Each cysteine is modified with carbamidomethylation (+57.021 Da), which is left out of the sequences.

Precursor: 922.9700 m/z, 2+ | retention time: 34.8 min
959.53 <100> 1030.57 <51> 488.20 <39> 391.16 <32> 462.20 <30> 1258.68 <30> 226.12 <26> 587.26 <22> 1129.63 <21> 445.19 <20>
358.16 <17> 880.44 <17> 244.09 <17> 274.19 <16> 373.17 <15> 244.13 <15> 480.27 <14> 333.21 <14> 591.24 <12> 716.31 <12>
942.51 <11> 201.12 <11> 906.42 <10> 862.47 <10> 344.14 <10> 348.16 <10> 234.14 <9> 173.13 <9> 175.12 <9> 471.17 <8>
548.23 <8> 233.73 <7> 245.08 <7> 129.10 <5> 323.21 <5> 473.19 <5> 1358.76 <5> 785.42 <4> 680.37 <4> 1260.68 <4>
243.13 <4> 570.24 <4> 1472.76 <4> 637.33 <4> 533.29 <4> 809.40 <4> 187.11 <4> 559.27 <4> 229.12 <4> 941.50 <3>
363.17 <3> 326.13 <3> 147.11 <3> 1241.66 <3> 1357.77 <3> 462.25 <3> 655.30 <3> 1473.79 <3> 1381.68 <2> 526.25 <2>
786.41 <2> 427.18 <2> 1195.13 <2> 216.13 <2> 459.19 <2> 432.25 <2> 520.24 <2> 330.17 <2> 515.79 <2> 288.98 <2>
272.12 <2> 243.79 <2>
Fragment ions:
m/z 175.12: y1
m/z 274.19: y2
m/z 637.33: y5
m/z 862.47: y7
m/z 959.53: y8
m/z 480.27: y8^2+
m/z 1030.57: y9
m/z 515.79: y9^2+
m/z 1129.63: y10
m/z 1258.68: y11
m/z 1472.76: y13
m/z 244.13: b2
m/z 373.17: b3
m/z 488.20: b4
m/z 587.26: b5
m/z 716.31: b6
m/z 942.51: y8-NH3
m/z 1241.66: y11-NH3
m/z 226.12: b2-H2O
m/z 216.13: a2
m/z 559.27: a5
m/z 201.12: int(VE-CO)
m/z 229.12: int(VE)
m/z 243.13: int(IE)
m/z 245.08: int(ED)
m/z 323.21: int(PPK)
m/z 326.13: int(EDV-H2O)
m/z 344.14: int(EDV)
m/z 358.16: int(IED)
m/z 473.19: int(EDVE)
Proposed peptides: {"[Carbamyl]-SIEDVEVAPPKAYEVR": "99%"}
Formula: C81H129N21O28
Intensity explained: 62%
Bond coverage: 11 of 15
From protein: All-trans-retinol dehydrogenase [NAD(+)] ADH1B (ADH1B, P00325)
Protein positions: 23-38
Organism: Homo sapiens

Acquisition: Sample organism: Homo sapiens. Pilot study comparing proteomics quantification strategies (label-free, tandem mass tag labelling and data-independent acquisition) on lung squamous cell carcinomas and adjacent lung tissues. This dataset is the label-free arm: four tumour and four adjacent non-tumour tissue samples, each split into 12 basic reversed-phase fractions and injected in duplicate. Sample details: material: lung tissue; clinical group: adjacent non-tumor lung; method: label-free LC-MS/MS, Q Exactive, basic reversed-phase fractionation; fraction: bRPLC fraction 07. Frag. method: HCD.